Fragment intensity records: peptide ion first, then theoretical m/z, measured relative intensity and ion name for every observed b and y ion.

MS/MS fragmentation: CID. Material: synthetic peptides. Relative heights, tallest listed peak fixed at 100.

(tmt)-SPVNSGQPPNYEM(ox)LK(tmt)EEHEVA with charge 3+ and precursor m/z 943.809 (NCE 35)
899.478  100% <b7> | 965.975  68% <y14++> | 917.448  25% <y13++> |
1188.101  19% <b17++> | 1123.580  15% <b16++> | 1257.113  14% <y20++> |
1058.515  9% <y16++> | 714.398  6% <b5> | 771.420  6% <b6> |
455.225  5% <y4> | 513.323  5% <b3> | 627.366  5% <b4> |
1070.568  5% <y7> | 713.310  4% <y6> | 1207.627  4% <b10> |
317.202  3% <b1> | 584.267  3% <y5> | 665.847  3% <y9++> |
730.369  3% <y10++> | 1183.652  3% <y8> | 1208.586  3% <y19++> |
1330.687  3% <y9> | 1370.690  3% <b11> | 1459.730  3% <y10> |
1499.733  3% <b12> | 811.900  1% <y11++> | 868.922  1% <y12++> |
996.531  1% <b8> | 1102.031  1% <y17++> | 1159.052  1% <y18++> |
1930.942  1% <y14>

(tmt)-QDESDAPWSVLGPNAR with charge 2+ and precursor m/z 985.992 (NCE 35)
804.357  100% <b5> | 1167.627  97% <y11> | 1096.590  31% <y10> |
473.256  26% <b2> | 875.394  25% <b6> | 1498.729  13% <y14> |
1457.711  11% <b11> | 514.273  10% <y5> | 602.298  10% <b3> |
627.357  10% <y6> | 1369.686  10% <y13> | 1344.627  7% <b10> |
813.458  6% <y8> | 1613.755  6% <y15> | 358.229  5% <b1> |
689.330  5% <b4> | 726.426  5% <y7> | 1158.526  5% <b8> |
1245.558  4% <b9> | 1282.654  4% <y12> | 1514.732  4% <b12> |
457.252  3% <y4> | 999.537  3% <y9> | 1796.865  2% <b15> |
1725.828  1% <b14>

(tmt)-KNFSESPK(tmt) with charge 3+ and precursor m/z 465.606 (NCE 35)
473.328  100% <y2> | 237.168  35% <y2++> | 560.361  35% <y3> |
418.229  32% <b5++> | 280.684  29% <y3++> | 353.708  22% <b4++> |
472.308  19% <b2> | 619.377  16% <b3> | 376.276  14% <y1> |
345.205  13% <y4++> | 689.403  9% <y4> | 706.409  9% <b4> |
835.451  9% <b5> | 922.483  9% <b6> | 388.721  7% <y5++> |
310.192  6% <b3++> | 510.272  4% <b7++> | 923.504  4% <y6> |
519.277  3% <y7++> | 236.658  1% <b2++> | 358.265  1% <b1>

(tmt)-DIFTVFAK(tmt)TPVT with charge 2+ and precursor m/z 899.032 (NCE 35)
741.442  100% <b9++> | 839.503  81% <b11++> | 690.918  61% <b8++> |
992.598  33% <y7> | 805.466  22% <b5> | 845.529  19% <y6> |
706.397  16% <b4> | 952.534  16% <b6> | 774.492  15% <y5> |
345.197  14% <b1> | 605.350  14% <b3> | 1023.571  14% <b7> |
1192.714  14% <y9> | 458.281  13% <b2> | 1339.782  11% <y10> |
1091.666  10% <y8> | 1380.829  5% <b8> | 1452.866  5% <y11> |
1481.877  5% <b9> | 789.968  4% <b10++> | 417.234  2% <y4> |
316.187  1% <y3>

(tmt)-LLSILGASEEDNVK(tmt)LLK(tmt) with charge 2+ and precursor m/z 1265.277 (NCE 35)
1172.813  100% <y6> | 1357.741  76% <b11> | 1761.016  74% <y12> |
769.539  55% <b5> | 1632.957  45% <y10> | 543.370  41% <b3> |
1874.100  39% <y13> | 656.454  36% <b4> | 897.597  35% <b7> |
826.560  33% <b6> | 1021.101  31% <b15++> | 959.702  30% <y4> |
1242.714  22% <b10> | 964.559  20% <b14++> | 1287.840  20% <y7> |
1416.883  20% <y8> | 1703.994  20% <y11> | 1077.643  18% <b16++> |
1094.154  18% <y16++> | 1545.925  17% <y9> | 1570.853  17% <b13> |
456.338  16% <b2> | 984.629  16% <b8> | 602.444  15% <y3> |
489.360  13% <y2> | 1113.672  13% <b9> | 1471.784  13% <b12> |
881.012  12% <y12++> | 376.276  10% <y1> | 1037.612  10% <y15++> |
994.096  9% <y14++> | 1058.770  9% <y5> | 1928.110  8% <b14> |
816.982  7% <y10++> | 937.554  6% <y13++> | 1987.184  6% <y14> |
773.466  3% <y9++> | 852.501  3% <y11++> | 708.945  2% <y8++>

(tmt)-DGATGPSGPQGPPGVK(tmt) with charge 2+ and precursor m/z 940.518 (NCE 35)
1535.838  100% <y15> | 345.197  79% <b1> | 726.471  74% <y5> |
783.493  62% <y6> | 1154.564  44% <b11> | 1097.542  37% <b10> |
376.276  27% <y1> | 1008.604  27% <y8> | 629.418  25% <y4> |
1065.625  25% <y9> | 1306.732  25% <y12> | 872.431  24% <b8> |
1249.710  20% <y11> | 1504.759  19% <b15> | 815.410  18% <b7> |
631.325  16% <b5> | 574.303  14% <b4> | 1407.779  11% <y13> |
473.256  9% <b3> | 532.366  9% <y3> | 1251.617  8% <b12> |
475.344  6% <y2> | 1405.691  5% <b14> | 402.219  4% <b2> |
625.359  4% <y11++> | 653.869  4% <y12++> | 728.378  4% <b6> |
768.423  4% <y15++> | 1152.657  4% <y10> | 911.551  3% <y7> |
1478.816  3% <y14> | 533.316  2% <y9++> | 704.393  2% <y13++> |
969.484  2% <b9> | 504.806  1% <y8++> | 1348.669  1% <b13>

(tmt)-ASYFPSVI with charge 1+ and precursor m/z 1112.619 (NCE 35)
698.371  100% <b4> | 981.524  64% <b7> | 551.303  40% <b3> |
882.456  19% <b6> | 388.239  13% <b2> | 795.424  4% <b5> |
415.255  2% <y4> | 562.324  2% <y5>

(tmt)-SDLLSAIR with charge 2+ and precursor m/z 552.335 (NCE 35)
432.229  100% <b2> | 672.440  98% <y6> | 816.466  54% <b6> |
929.551  41% <b7> | 175.119  24% <y1> | 658.397  20% <b4> |
745.429  18% <b5> | 545.313  13% <b3> | 787.467  10% <y7> |
317.202  6% <b1> | 359.240  6% <y3> | 446.272  6% <y4> |
559.356  6% <y5> | 288.203  3% <y2>

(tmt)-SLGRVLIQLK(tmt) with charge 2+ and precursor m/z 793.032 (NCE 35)
489.360  100% <y2> | 376.276  83% <y1> | 1209.788  48% <b9> |
1096.704  34% <b8> | 968.645  33% <b7> | 617.418  32% <y3> |
730.502  32% <y4> | 942.655  28% <y6> | 643.409  23% <b4> |
843.586  19% <y5> | 855.561  17% <b6> | 548.856  14% <b8++> |
742.477  14% <b5> | 605.398  13% <b9++> | 634.934  12% <y9++> |
1098.756  12% <y7> | 1155.777  9% <y8> | 317.202  8% <b1> |
430.286  8% <b2> | 578.392  8% <y8++> | 549.882  7% <y7++> |
428.284  3% <b6++> | 487.308  3% <b3> | 484.826  2% <b7++> |
1268.862  2% <y9> | 471.831  1% <y6++>

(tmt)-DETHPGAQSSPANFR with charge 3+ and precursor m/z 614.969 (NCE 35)
566.281  100% <y11++> | 712.346  88% <b4> | 778.384  27% <y7> |
533.262  23% <b8++> | 604.320  22% <y5> | 691.352  17% <y6> |
575.287  15% <b3> | 474.240  12% <b2> | 576.778  12% <b9++> |
685.334  12% <y13++> | 906.443  12% <y8> | 433.714  11% <b6++> |
469.232  11% <b7++> | 356.677  7% <b4++> | 977.480  7% <y9> |
1131.554  6% <y11> | 345.197  5% <b1> | 761.360  5% <b13++> |
1034.501  5% <y10> | 668.820  4% <b11++> | 322.187  2% <y2> |
405.203  2% <b5++> | 436.230  2% <y3> | 507.267  2% <y4> |
517.754  2% <y10++> | 704.339  2% <b12++> | 346.180  1% <y6++> |
634.810  1% <y12++> | 749.855  1% <y14++> | 834.894  1% <b14++> |
937.458  1% <b7>

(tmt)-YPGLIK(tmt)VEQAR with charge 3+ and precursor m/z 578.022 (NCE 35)
670.417  100% <y10++> | 679.926  49% <b8++> | 393.234  38% <b1> |
565.871  25% <b6++> | 779.474  21% <b10++> | 615.405  20% <b7++> |
374.215  15% <y3> | 743.955  15% <b9++> | 660.392  8% <b4> |
480.295  6% <y6++> | 536.837  6% <y7++> | 602.326  6% <y5> |
621.890  5% <y9++> | 175.119  4% <y1> | 503.257  3% <y4> |
547.308  3% <b3> | 593.379  3% <y8++> | 773.476  3% <b5> |
1185.752  3% <y8> | 959.584  2% <y6> | 246.156  1% <y2> |
490.286  1% <b2>